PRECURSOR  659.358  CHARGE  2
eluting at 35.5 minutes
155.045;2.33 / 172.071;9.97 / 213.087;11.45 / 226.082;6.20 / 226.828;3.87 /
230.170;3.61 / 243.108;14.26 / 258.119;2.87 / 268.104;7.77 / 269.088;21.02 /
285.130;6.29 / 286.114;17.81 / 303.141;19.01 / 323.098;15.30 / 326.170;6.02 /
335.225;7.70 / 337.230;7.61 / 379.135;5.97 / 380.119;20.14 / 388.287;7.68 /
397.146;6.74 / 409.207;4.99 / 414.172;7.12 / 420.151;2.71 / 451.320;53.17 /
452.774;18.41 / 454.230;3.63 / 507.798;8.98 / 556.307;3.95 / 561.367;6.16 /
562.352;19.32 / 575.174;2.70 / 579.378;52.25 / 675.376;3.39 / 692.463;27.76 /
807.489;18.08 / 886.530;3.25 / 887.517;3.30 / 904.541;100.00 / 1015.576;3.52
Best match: GNNQPDIQK(tmtpro)
Reliability: very high
Formula: C49[13C]7H93N15[15N]2O19; Calculated monoisotopic mass: 1316.7009 Da; Share of listed intensity explained: 78%; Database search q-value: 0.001; Measured neutral mass: 1316.701 Da; Order not fixed by the main ion series: G1-N2
Fragment assignments: b2-17 at 155.045 | b2 at 172.071 | internal-PD at 213.087 | internal-NQ at 243.108 | a3 at 258.119 | b3-18 at 268.104 | b3-17 at 269.088 | b3 at 286.114 | internal-PDI at 326.170 | b4-17 at 397.146 | b4 at 414.172 | y1 at 451.320 | y5^2 at 452.774 | internal-QPDI at 454.230 | y6-18^2 at 507.798 | y2-18 at 561.367 | y2-17 at 562.352 | y2 at 579.378 | y3 at 692.463 | y4 at 807.489 | y5-18 at 886.530 | y5-17 at 887.517 | y5 at 904.541 | y6-17 at 1015.576

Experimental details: Peptides were produced with trypsin as the protease. Acquisition was done on Orbitrap Fusion Lumos.